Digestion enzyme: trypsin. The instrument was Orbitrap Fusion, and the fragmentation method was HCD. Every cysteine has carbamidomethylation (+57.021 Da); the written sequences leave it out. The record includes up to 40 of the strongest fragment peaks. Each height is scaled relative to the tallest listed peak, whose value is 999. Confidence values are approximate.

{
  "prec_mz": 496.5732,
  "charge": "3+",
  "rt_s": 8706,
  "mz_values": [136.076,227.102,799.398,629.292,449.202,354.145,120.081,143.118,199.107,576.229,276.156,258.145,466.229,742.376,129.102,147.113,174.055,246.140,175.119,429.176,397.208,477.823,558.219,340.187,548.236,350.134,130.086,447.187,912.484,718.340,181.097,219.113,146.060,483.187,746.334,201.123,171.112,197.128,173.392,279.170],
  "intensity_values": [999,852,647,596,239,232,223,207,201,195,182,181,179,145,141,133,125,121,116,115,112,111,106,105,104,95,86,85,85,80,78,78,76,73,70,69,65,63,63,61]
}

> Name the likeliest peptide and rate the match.
EGYPEIGLYW(kyn)EK (confidence 90%)

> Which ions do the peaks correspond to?
129.102  y1-H2O
130.086  y1-NH3
136.076  Imm-Y
143.118  IG-CO internal
147.113  y1
171.112  IG internal
199.107  PE-CO internal
227.102  PE internal
258.145  y2-H2O
276.156  y2
340.187  PEI internal
350.134  b3
354.145  YW(kyn) internal
397.208  PEIG internal
429.176  b4-H2O
447.187  b4
449.202  y3-NH3
466.229  y3
483.187  YW(kyn)E internal
548.236  a5
558.219  b5-H2O
576.229  b5
629.292  y4
718.340  a7
742.376  y5
746.334  b7
799.398  y6
912.484  y7

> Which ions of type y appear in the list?
y1, y2, y3, y4, y5, y6 and y7.

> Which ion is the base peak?
m/z 136.076 is assigned as Imm-Y, that is, the immonium ion of tyrosine.

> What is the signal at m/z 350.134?
At m/z 350.134 the ion is b3, which denotes the first 3 residues (EGY), charge 1+.

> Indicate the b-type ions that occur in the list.
b3, b4, b5 and b7.